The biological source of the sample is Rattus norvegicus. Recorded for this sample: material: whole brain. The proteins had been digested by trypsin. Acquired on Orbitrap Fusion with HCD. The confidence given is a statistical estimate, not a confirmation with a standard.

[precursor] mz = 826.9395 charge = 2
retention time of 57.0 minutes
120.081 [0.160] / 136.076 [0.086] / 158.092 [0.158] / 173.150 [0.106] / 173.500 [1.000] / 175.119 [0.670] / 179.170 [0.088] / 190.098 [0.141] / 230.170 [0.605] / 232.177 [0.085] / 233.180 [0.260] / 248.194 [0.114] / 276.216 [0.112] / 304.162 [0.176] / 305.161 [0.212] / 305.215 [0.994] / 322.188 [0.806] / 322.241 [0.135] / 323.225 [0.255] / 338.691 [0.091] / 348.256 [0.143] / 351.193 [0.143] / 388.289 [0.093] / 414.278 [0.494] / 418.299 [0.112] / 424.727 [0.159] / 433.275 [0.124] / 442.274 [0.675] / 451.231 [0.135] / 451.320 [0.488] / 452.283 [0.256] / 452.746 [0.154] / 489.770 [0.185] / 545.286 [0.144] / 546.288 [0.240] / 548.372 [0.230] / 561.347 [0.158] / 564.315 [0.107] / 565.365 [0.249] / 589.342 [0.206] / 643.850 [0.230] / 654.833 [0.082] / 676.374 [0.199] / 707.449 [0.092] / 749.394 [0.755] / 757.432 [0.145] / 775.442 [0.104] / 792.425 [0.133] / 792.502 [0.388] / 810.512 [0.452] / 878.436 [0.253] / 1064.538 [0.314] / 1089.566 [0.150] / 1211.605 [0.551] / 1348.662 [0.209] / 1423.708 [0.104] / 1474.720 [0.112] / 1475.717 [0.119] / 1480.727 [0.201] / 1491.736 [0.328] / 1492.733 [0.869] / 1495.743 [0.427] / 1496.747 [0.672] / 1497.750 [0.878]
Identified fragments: F immonium = 120.081, y1-NH3 = 158.092, y1 = 175.119, y2-NH3 = 305.161, whole tag = 305.215, y2 = 322.188, a1 = 414.278, b1 = 442.274, y3 = 451.231, b5(2+) = 452.746, b7(2+) = 545.286, a2 = 561.347, y4 = 564.315, b2 = 589.342, b3 = 676.374, y6 = 749.394, b4-H2O = 757.432, b4 = 775.442, y7 = 878.436, y9 = 1064.538, b7 = 1089.566, y10 = 1211.605
Peptide call: [+304.2071]-HFSVEGQLEFR, very strong
Mods: a TMTpro tag on the N-terminus; Theoretical neutral mass: 1651.8643 Da; Matched intensity: 41%; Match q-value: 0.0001; Precursor neutral mass: 1651.864 Da